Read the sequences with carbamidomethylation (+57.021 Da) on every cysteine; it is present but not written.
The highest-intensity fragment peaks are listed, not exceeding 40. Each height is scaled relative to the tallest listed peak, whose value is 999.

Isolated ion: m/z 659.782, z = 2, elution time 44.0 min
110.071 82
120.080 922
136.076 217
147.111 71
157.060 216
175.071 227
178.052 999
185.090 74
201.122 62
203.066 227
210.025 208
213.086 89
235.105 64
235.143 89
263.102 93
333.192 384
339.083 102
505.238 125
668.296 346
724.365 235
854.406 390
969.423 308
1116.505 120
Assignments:
147.111	y1 +K
333.192	y2 +W
505.238	y4 +GD
668.296	y5 +Y
854.406	y7 +SV
969.423	y8 +D
1116.505	y9 +F
203.066	b2 +SD
175.071	a2
235.105	internal DF-CO
263.102	internal DF
120.080	Imm-F
136.076	Imm-Y
Putative peptide: SDFDSVYGDWK (secure, 99%)
Mods: none
Share of listed intensity explained: 62%
Bonds covered: 7 of 10
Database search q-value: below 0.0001
Protein: FO synthase (fbiC, A0A9R0P3F5)
Residues: 445-455
Neutral mass: 1317.549 Da
Stretches of unproven order: S1-D2, S5-V6, G8-D9

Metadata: This sample is of Amycolatopsis mediterranei S699 origin. The proteins had been digested by trypsin. Which instrument? Q Exactive.